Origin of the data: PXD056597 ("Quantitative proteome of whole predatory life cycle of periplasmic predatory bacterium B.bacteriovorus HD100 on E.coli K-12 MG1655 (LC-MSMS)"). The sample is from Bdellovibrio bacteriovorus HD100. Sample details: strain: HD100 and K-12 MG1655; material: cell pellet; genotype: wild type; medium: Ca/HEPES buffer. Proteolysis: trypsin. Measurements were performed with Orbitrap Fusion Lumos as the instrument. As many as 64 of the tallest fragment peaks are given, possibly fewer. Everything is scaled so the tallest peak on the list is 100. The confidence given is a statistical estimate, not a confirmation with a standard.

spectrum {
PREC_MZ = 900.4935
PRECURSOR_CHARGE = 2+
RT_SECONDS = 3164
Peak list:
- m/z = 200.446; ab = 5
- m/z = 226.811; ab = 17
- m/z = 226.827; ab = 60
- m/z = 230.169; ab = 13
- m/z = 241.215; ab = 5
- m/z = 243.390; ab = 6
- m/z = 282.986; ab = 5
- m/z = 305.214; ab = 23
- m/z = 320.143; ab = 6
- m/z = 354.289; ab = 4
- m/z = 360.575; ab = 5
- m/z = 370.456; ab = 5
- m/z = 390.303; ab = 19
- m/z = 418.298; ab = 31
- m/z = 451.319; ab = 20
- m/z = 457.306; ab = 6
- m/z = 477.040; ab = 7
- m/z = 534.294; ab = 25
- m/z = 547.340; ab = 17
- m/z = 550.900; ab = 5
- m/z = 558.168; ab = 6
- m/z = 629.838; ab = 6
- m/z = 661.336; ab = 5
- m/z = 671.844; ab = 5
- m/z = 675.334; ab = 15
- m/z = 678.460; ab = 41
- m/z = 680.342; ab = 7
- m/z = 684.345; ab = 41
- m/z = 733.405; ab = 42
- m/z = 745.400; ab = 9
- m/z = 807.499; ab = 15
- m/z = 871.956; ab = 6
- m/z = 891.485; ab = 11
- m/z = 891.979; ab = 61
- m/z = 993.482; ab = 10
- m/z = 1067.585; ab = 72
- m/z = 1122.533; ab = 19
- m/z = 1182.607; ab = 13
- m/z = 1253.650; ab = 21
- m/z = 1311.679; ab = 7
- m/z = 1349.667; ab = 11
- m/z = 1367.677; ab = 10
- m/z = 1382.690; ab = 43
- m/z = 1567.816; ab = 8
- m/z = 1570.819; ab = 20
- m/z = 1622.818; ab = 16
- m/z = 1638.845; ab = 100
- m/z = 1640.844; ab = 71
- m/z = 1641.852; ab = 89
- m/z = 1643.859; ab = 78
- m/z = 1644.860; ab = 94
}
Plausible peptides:
1. (+304.21)-IEADMEEARK(+304.21) | 0.99
Modifications: a TMTpro tag on the N-terminus and a TMTpro tag on K10 | Molecular formula: C64[13C]14H132N16[15N]4O25S | Theoretical neutral mass: 1798.9744 Da | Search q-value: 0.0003 | Order not fixed by the main ion series: M5-E6, A8-R9
Peaks accounted for: 305.214 = intact tag; 390.303 = a1; 418.298 = b1; 451.319 = y1; 534.294 = y6++; 547.340 = b2; 675.334 = b9++; 678.460 = y3; 733.405 = b4; 807.499 = y4; 891.485 = precursor-H2O++; 891.979 = precursor-NH3++; 993.482 = b6; 1067.585 = y6; 1122.533 = b7; 1182.607 = y7; 1253.650 = y8; 1349.667 = b9; 1382.690 = y9